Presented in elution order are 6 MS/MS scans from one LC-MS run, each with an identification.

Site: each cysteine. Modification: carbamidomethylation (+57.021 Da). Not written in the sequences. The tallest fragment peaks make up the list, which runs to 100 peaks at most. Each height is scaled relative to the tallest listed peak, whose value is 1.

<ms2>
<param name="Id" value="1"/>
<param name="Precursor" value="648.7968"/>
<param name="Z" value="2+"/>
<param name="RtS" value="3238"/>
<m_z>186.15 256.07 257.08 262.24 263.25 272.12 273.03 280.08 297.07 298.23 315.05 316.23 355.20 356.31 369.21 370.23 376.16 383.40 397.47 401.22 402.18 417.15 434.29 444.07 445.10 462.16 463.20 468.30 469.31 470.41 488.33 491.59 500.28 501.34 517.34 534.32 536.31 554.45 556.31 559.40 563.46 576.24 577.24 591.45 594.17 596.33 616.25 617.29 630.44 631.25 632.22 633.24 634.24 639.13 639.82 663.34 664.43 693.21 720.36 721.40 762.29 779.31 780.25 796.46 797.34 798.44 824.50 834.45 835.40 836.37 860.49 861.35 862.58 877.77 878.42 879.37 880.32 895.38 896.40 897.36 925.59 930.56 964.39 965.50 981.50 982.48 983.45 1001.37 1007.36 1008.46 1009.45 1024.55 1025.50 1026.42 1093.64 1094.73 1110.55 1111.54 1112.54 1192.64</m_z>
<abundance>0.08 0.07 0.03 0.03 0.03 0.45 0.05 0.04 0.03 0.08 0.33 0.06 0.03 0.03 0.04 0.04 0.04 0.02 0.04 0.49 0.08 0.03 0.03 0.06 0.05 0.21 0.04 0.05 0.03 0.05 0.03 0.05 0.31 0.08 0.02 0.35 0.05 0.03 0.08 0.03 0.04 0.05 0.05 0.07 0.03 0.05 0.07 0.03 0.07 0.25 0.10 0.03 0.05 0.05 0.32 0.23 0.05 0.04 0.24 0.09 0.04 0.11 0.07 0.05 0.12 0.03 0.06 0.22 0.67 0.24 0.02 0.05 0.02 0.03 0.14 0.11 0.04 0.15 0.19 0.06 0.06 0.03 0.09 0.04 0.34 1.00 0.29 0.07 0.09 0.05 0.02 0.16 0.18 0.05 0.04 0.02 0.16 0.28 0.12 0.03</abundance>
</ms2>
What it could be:
1) NAEFN[Deamidated]GYVEPR, probability 0.98
Neutral mass: 1295.579 Da; Order not shown by the fragments: N1-A2, P10-R11
Matched peaks:
982.48 y(8)
835.40 y(7)
401.22 y(3)
272.12 y(2)
315.05 b(3)
639.82 precursor-H2O^2+
500.28 y(4)
983.45 y(8) isotope
1111.54 y(9)
836.37 y(7) isotope
720.36 y(6)
663.34 y(5)
462.16 b(4)
896.40 b(8)
1025.50 b(9)
878.42 b(8)-H2O
1112.54 y(9) isotope
797.34 b(7)
779.31 b(7)-H2O
721.40 y(6) isotope
1007.36 b(9)-H2O
964.39 y(8)-H2O
402.18 y(3) isotope
186.15 b(2)
501.34 y(4) isotope
298.23 b(3)-NH3
616.25 b(6)-H2O
897.36 b(8) isotope
1026.42 b(9) isotope
634.24 b(6)
664.43 y(5) isotope
577.24 b(5)
463.20 b(4) isotope
434.29 a(4)
798.44 b(7) isotope
297.07 b(3)-H2O

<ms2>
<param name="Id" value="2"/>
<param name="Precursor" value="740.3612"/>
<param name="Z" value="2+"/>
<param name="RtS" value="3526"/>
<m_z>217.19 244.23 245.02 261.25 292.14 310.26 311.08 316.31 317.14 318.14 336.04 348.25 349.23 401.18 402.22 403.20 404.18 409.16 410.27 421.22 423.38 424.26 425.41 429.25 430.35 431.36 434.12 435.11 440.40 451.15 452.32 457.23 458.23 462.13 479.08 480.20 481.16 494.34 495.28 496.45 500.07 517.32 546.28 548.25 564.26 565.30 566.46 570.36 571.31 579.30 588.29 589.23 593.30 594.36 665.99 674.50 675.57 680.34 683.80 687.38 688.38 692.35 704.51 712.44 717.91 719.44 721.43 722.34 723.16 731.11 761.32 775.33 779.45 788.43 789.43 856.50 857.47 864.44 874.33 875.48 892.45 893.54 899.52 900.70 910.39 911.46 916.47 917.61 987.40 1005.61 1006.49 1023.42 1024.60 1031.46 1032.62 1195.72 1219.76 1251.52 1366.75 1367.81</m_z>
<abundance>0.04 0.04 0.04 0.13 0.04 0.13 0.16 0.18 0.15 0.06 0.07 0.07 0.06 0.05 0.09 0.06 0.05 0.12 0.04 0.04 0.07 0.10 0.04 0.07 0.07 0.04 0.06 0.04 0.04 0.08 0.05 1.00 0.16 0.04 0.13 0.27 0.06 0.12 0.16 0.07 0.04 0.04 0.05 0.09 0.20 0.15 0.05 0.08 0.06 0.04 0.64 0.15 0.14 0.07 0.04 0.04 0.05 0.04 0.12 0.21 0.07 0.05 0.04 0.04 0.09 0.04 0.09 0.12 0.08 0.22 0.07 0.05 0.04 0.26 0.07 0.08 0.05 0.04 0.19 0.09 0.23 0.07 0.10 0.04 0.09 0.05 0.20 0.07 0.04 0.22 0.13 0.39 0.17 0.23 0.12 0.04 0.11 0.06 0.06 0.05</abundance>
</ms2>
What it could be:
1) IN[Deamidated]GYDQTVMPVNK, probability 0.98
Neutral mass: 1478.708 Da; Order not shown by the fragments: G3-Y4, P10-V11, N12-K13
Matched peaks:
457.23 y(4)
588.29 y(5)
1023.42 b(9)
788.43 y(7)
892.45 b(8)
1031.46 y(9)
687.38 y(6)
916.47 y(8)
564.26 b(5)
874.33 b(8)-H2O
1024.60 b(9) isotope
458.23 y(4) isotope
589.23 y(5) isotope
261.25 y(2)
1032.62 y(9) isotope
683.80 y(12)^2+
899.52 y(8)-NH3
875.48 b(8)-H2O isotope
570.36 y(5)-H2O
688.38 y(6) isotope
789.43 y(7) isotope
917.61 y(8) isotope
893.54 b(8) isotope
1251.52 y(11)
1366.75 y(12)
775.33 b(7)-H2O
692.35 b(6)
1367.81 y(12) isotope
546.28 b(5)-H2O
864.44 a(8)
421.22 a(4)
900.70 y(8)-NH3 isotope

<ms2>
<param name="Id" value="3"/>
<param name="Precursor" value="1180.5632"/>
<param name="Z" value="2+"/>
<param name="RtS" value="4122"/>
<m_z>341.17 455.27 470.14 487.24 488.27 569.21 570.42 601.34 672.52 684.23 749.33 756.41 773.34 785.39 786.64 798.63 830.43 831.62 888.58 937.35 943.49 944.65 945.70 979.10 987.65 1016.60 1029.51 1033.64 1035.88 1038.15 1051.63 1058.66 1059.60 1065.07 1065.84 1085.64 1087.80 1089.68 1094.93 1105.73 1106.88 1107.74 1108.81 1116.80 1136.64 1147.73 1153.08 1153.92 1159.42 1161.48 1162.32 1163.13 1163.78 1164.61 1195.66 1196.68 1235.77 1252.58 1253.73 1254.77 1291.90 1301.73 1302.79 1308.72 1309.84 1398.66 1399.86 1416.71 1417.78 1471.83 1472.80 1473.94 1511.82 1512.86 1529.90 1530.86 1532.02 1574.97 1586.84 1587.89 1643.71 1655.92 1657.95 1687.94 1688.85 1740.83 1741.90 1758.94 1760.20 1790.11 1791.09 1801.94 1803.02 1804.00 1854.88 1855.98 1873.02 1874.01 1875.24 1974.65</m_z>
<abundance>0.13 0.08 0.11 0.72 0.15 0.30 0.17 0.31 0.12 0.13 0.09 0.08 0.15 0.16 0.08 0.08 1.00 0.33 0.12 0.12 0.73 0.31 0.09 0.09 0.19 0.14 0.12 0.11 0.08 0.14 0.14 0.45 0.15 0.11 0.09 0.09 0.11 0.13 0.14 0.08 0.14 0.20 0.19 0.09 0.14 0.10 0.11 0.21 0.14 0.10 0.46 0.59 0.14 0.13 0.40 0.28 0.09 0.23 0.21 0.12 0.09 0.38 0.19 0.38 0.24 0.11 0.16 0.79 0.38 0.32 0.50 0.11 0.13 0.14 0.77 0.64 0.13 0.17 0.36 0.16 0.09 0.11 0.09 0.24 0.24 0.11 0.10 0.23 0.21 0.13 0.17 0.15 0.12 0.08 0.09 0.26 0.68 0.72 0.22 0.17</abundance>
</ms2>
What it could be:
1) GNLTTANTDYLHDIGTANPQDK via the M+1 peak, probability 0.99
Neutral mass: 2359.112 Da (M+1 peak); Order not shown by the fragments: G1-L3, N7-T8, G15-A17, N18-K22
Matched peaks:
830.43 y(8)
1416.71 b(13)
1529.90 b(14)
943.49 y(9)
1874.01 y(17) isotope
487.24 y(4) or b(5)
1873.02 y(17)
1530.86 b(14) isotope
1058.66 y(10)
1195.66 y(11)
1417.78 b(13) isotope
1308.72 y(12)
1301.73 b(12)
1586.84 y(14)
831.62 y(8) isotope
1471.83 y(13)
601.34 y(5)
944.65 y(9) isotope
1196.68 y(11) isotope
1855.98 b(18)-NH3 or y(17)-NH3
1309.84 y(12) isotope
1687.94 y(15) or b(16)
1758.94 b(17)
1302.79 b(12) isotope
987.65 y(18)^2+
1587.89 y(14) isotope
773.34 y(7) or b(8)
1059.60 y(10) isotope
1801.94 y(16)
1136.64 a(11)
1051.63 b(10)
1512.86 b(14)-NH3
1038.15 y(19)^2+
1511.82 b(14)-H2O
672.52 y(6) or b(7)
888.58 b(9)
1803.02 y(16) isotope
1398.66 b(13)-H2O
1033.64 b(10)-H2O
1740.83 b(17)-H2O
1854.88 b(18)-H2O or y(17)-H2O
756.41 b(8)-NH3 or y(7)-NH3

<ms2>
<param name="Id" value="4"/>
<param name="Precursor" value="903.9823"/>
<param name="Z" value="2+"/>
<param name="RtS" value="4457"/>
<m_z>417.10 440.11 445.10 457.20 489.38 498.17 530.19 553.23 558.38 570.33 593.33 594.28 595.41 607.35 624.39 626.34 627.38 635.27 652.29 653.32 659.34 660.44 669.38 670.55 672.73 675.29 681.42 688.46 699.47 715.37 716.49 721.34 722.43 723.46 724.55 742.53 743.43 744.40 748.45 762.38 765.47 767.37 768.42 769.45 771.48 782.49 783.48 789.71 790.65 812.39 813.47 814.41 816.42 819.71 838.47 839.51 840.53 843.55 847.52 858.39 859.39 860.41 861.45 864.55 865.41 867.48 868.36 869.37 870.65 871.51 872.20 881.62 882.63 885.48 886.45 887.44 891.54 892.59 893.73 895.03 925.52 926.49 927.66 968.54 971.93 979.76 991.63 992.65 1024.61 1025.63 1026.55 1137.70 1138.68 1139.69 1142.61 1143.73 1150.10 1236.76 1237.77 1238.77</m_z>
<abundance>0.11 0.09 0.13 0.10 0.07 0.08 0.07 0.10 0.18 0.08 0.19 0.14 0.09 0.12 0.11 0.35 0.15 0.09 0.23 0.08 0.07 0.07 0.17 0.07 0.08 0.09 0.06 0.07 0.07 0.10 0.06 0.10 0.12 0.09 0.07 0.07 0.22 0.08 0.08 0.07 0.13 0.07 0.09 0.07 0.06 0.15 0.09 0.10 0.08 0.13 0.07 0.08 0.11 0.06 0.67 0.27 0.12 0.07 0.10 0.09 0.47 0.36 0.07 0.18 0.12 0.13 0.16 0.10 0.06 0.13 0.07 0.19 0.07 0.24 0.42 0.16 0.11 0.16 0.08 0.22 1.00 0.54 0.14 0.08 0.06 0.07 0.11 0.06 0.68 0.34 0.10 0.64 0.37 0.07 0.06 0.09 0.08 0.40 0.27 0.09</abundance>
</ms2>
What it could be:
1) NLNDIVIVSPDHGGVTR via the M+1 peak, probability 0.99
Neutral mass: 1805.950 Da (M+1 peak); Order not shown by the fragments: N1-D4, P10-D11, G13-R17
Matched peaks:
925.52 y(9)
1024.61 y(10)
838.47 y(8)
1137.70 y(11)
926.49 y(9) isotope
1236.76 y(12)
1138.68 y(11) isotope
626.34 y(6)
1025.63 y(10) isotope
839.51 y(8) isotope
1237.77 y(12) isotope
881.62 b(8)
864.55 b(8)-NH3
669.38 b(6)
627.38 y(6) isotope
782.49 b(7)
765.47 b(7)-NH3
865.41 b(8)-NH3 isotope
457.20 b(4)
783.48 b(7) isotope
570.33 b(5)
968.54 b(9)
882.63 b(8) isotope
489.38 y(5)
670.55 b(6) isotope

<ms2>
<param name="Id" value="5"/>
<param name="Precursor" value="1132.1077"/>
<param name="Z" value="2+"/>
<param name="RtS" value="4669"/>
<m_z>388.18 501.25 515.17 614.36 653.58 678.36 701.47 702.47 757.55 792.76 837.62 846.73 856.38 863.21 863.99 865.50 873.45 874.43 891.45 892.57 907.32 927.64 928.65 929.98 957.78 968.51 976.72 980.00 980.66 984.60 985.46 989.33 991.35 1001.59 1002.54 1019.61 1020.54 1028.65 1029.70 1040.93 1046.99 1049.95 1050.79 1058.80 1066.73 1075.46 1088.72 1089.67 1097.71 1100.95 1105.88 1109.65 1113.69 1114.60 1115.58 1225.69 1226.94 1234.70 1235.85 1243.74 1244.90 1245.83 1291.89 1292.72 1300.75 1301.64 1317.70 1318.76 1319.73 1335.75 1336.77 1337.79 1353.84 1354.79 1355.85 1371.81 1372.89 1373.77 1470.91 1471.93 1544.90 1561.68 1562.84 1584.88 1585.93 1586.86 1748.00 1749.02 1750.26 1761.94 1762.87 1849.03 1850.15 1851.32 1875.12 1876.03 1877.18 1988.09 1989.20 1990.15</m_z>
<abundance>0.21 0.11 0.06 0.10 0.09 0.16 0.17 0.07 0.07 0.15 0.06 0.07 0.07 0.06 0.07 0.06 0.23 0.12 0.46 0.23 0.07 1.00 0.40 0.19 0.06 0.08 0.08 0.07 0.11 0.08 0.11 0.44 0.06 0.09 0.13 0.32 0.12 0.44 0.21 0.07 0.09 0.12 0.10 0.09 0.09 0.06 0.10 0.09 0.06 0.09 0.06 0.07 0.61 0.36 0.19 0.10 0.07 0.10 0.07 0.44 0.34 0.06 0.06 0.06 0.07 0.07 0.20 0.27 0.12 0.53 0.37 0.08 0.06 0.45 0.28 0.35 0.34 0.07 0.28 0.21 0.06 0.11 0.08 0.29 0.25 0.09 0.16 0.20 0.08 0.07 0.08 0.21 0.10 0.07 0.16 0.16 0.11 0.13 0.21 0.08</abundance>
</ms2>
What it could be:
1) IGDKTYNVQNTTPESLILQK via the M+1 peak, probability 0.99
Neutral mass: 2262.201 Da (M+1 peak); Order not shown by the fragments: I1-D3, N10-T11, P13-E14
Matched peaks:
927.64 y(8)
1335.75 b(12)
891.45 b(8)
1354.79 y(12)-NH3
1243.74 y(11)
1028.65 y(9)
989.33 y(17)^2+
928.65 y(8) isotope
1336.77 b(12) isotope
1371.81 y(12)
1244.90 y(11) isotope
1372.89 y(12) isotope
1019.61 b(9)
1584.88 y(14)
1355.85 y(12)-NH3 isotope
1470.91 y(13)
1318.76 b(12)-NH3
1585.93 y(14) isotope
892.57 b(8) isotope
873.45 b(8)-H2O
1029.70 y(9) isotope
388.18 y(3)
1471.93 y(13) isotope
1849.03 y(16)
1317.70 b(12)-H2O
1749.02 y(15) isotope
701.47 y(6)
1875.12 b(17)
1876.03 b(17) isotope
678.36 b(6)
1748.00 y(15)
1002.54 b(9)-NH3
1988.09 b(18)
1319.73 b(12)-NH3 isotope
1020.54 b(9) isotope
1561.68 b(14)
501.25 y(4)
1850.15 y(16) isotope
1234.70 b(11)
1225.69 y(11)-H2O
614.36 y(5)
1058.80 b(19)^2+
1001.59 b(9)-H2O
1762.87 b(16) isotope
1562.84 b(14) isotope
1235.85 b(11) isotope
702.47 y(6) isotope
1761.94 b(16)
1544.90 b(14)-NH3
865.50 y(15)-H2O^2+
1353.84 y(12)-H2O

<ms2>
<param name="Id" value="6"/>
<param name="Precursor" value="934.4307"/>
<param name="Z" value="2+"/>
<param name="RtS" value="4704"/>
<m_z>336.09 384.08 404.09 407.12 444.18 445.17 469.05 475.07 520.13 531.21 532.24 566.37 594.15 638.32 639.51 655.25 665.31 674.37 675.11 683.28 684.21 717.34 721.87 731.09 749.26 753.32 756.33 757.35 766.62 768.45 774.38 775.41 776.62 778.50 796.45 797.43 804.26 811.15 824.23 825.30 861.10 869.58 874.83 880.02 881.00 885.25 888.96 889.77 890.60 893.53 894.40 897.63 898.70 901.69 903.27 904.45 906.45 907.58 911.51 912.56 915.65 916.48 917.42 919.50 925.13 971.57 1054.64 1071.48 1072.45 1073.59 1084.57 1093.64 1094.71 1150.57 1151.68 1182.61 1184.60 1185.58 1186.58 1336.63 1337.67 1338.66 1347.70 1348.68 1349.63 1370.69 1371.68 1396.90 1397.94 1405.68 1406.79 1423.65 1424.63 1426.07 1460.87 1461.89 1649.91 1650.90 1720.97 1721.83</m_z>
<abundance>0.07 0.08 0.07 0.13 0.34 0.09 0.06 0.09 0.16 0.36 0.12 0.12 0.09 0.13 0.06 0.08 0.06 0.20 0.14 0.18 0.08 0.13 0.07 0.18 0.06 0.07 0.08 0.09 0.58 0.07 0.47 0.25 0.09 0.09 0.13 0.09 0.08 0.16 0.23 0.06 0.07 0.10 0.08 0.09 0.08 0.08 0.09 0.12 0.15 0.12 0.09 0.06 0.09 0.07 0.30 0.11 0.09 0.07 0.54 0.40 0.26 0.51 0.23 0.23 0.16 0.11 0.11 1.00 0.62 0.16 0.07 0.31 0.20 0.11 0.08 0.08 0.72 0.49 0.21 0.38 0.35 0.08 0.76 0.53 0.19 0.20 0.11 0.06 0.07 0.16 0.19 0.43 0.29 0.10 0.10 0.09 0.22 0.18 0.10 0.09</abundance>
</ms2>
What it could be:
1) GYDALYICHGWSPEAK via the M+1 peak, probability 0.99
Neutral mass: 1866.847 Da (M+1 peak); Order not shown by the fragments: G1-D3, P13-A15
Matched peaks:
1071.48 y(9)
1347.70 y(11)
1184.60 y(10)
1072.45 y(9) isotope
766.62 y(13)^2+
911.51 y(8)
1348.68 y(11) isotope
1185.58 y(10) isotope
774.38 y(7)
1423.65 b(12)
912.56 y(8) isotope
1336.63 b(11)
531.21 y(5)
1337.67 b(11) isotope
444.18 y(4)
1093.64 b(9)
1424.63 b(12) isotope
775.41 y(7) isotope
674.37 y(11)^2+
1094.71 b(9) isotope
731.09 y(12)^2+
683.28 b(6)
1405.68 b(12)-H2O
520.13 b(5)
925.13 precursor-H2O^2+
796.45 b(7)
717.34 y(6)
407.12 b(4)
532.24 y(5) isotope
1150.57 b(10)
1460.87 y(12)
778.50 b(7)-H2O
797.43 b(7) isotope
445.17 y(4) isotope
1461.89 y(12) isotope
757.35 y(7)-NH3
684.21 b(6) isotope
756.33 y(7)-H2O
1151.68 b(10) isotope
655.25 a(6)
768.45 a(7)
336.09 b(3)
861.10 b(15)^2+
721.87 y(12)-H2O^2+
665.31 b(6)-H2O

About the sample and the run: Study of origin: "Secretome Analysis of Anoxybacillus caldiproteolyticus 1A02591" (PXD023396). Sample organism: Thermaerobacillus caldiproteolyticus. Secreted proteases of a thermophilic deep-sea hydrothermal vent bacterium were surveyed to understand its role in organic nitrogen degradation. The strain was grown in casein medium and the culture supernatant proteome was analysed in a single run. Experimental condition: strain: 1A02591; material: culture supernatant (secretome); medium: casein medium (0.3% casein, 0.2% yeast extract, artificial seawater, pH 7.5); time: 12 h growth at 55°C; extract: TCA/acetone precipitated proteins, trypsin digest; genome: JAEILW000000000. Proteolysis: trypsin. MS2 spectra: CID, acquired on LTQ Orbitrap Elite. Fragment tolerance: 0.5 m/z.